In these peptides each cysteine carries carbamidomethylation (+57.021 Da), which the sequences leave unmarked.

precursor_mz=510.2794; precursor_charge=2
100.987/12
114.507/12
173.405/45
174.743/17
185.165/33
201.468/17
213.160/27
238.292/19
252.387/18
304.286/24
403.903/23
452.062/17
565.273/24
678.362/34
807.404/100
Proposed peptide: VLELFQDR [0.90]
Modified residues: none
Share of listed intensity explained: 52%
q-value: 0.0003
Organism: Ferrimicrobium acidiphilum
Peak identities:
565.273 → y4
678.362 → y5
807.404 → y6
213.160 → b2
185.165 → a2

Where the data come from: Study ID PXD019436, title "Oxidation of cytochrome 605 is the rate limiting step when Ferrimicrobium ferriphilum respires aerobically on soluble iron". The origin of the sample is Ferrimicrobium acidiphilum DSM 19497. The sample: strain: DSM 19497; material: cells. The digestion used trypsin. These are HCD spectra acquired on Orbitrap Fusion.